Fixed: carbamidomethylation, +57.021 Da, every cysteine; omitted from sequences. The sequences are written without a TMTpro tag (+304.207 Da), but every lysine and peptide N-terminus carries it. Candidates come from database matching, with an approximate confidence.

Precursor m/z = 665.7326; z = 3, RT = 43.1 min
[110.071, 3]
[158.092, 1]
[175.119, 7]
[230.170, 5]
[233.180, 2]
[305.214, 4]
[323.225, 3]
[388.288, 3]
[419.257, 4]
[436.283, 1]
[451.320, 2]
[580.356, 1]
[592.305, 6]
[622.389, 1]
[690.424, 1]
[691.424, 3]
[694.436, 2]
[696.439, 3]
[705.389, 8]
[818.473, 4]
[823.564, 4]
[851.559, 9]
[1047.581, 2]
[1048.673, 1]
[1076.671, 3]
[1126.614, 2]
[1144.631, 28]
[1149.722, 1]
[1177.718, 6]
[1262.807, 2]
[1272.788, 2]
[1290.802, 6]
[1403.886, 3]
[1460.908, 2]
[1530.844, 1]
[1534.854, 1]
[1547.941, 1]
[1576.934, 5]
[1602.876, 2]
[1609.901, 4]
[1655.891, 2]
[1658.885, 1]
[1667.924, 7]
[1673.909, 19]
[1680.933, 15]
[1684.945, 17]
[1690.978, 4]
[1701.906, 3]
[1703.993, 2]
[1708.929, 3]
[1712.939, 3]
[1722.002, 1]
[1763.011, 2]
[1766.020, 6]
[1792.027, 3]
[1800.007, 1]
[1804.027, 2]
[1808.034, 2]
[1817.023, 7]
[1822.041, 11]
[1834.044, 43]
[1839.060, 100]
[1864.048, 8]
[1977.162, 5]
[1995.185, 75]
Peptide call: NKPQTILGSSSVR
Posterior probability: 99%
PTMs: only the fixed ones
Calculated monoisotopic mass: 1994.1770 Da
Intensity explained: 39%
Bonds covered: 11 of 12
Measured neutral mass: 1994.176 Da
Fragment assignments:
mz,ion
175.119,y1
592.305,y6
705.389,y7
818.473,y8
1047.581,y10
1144.631,y11
1576.934,y12
419.257,b1
851.559,b2
1076.671,b4
1177.718,b5
1290.802,b6
1403.886,b7
1460.908,b8
1547.941,b9
1722.002,b11
158.092,y1-NH3
1126.614,y11-H2O
580.356,b5-H2O++
1272.788,b6-H2O
1703.993,b11-H2O
823.564,a2
1048.673,a4
1149.722,a5
1262.807,a6
1995.185,precursor
305.214,cleaved tag

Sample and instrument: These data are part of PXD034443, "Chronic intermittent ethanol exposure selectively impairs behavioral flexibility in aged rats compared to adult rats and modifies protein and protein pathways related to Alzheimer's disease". The sample material stems from Rattus norvegicus. Recorded for this sample: material: hippocampus; time: young adult (8 weeks old at start); tmt mix: ethanol gavage and water gavage rats; fraction: 16. Cleavage enzyme: trypsin. MS instrument: Q Exactive HF.